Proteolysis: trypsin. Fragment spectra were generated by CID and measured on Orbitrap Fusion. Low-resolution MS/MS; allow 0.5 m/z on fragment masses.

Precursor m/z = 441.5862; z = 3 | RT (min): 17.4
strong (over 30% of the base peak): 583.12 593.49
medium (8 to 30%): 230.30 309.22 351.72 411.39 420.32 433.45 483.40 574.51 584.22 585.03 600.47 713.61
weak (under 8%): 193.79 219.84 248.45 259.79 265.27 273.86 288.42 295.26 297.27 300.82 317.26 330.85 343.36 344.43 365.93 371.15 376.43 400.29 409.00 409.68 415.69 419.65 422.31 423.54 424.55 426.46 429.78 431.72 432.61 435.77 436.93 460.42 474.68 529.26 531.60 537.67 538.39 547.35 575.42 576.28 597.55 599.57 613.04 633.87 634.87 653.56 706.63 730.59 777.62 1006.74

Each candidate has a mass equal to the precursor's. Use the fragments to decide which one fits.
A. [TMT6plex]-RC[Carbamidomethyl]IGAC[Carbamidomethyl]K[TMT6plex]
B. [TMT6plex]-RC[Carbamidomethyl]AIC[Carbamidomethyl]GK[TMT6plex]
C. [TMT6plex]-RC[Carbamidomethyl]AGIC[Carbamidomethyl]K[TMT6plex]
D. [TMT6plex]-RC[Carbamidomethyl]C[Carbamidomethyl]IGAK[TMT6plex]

Choice B ([TMT6plex]-RC[Carbamidomethyl]AIC[Carbamidomethyl]GK[TMT6plex]).

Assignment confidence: secure
Fragment assignments: {"309.22": "b(3)++", "365.93": "b(4)++", "376.43": "y(1)+", "433.45": "y(2)+", "593.49": "y(3)+", "600.47": "b(3)-NH3+", "706.63": "y(4)+", "713.61": "b(4)-NH3+", "730.59": "b(4)+", "777.62": "y(5)+"}